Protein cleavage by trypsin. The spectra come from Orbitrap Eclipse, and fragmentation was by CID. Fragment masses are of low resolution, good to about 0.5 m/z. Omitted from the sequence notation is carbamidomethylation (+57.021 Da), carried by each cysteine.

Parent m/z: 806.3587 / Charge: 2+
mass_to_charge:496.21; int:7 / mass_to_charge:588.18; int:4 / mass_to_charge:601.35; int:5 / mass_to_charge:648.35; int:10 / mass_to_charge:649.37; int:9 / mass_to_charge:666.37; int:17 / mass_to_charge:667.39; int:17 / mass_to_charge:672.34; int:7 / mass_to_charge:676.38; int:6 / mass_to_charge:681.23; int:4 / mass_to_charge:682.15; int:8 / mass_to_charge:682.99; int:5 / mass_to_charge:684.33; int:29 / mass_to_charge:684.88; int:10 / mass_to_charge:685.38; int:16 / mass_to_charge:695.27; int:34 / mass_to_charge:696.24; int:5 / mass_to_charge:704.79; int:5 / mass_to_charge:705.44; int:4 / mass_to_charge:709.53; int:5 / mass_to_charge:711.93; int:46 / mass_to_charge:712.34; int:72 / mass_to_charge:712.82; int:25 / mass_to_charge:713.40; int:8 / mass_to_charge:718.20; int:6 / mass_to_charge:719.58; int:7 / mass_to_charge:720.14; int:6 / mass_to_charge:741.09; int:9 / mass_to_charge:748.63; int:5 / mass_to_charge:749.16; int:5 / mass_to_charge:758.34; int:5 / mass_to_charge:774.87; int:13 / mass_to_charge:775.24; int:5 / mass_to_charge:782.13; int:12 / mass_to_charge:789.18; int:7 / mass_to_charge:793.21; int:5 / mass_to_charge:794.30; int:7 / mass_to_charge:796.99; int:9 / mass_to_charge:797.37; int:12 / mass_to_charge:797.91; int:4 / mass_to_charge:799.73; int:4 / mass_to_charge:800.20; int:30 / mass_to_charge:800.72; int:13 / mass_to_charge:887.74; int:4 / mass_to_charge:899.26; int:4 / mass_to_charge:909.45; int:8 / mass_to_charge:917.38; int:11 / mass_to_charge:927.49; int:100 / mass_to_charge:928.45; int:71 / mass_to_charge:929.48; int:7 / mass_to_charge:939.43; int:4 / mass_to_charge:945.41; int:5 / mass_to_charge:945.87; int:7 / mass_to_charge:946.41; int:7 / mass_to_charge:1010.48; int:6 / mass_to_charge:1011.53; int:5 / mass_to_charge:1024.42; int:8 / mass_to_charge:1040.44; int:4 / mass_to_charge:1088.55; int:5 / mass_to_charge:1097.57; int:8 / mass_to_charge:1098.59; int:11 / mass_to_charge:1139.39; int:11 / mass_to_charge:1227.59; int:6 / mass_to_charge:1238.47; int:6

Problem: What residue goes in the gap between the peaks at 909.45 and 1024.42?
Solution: They sit 114.97 apart, and that matches aspartate (D) (residue mass 115.03).

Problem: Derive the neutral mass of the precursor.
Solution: (m/z − 1.00728) × 2 = 1610.703 Da.

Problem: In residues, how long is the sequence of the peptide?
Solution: 14 residues long.

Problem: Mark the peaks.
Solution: y6 695.27 | y7 +V 794.30 | y8 +D 909.45 | y9 +D 1024.42 | y10 +D 1139.39 | y11 +V 1238.47 | y13^2 +EI 741.09 | b5 588.18 | b8 +DDV 917.38 | y12-H2O^2 667.39 | b7-H2O 800.20 | b8-H2O 899.26 | p-H2O^2 797.37 | y6 isotope 696.24

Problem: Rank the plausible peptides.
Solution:
1) MEIVDDDVPSFHAH | 0.99

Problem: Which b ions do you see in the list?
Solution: b5 and b8.

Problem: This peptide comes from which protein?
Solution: Beta-crystallin B2 (Crybb2, P62696), residues 122 to 135.

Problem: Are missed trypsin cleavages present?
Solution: No site was missed.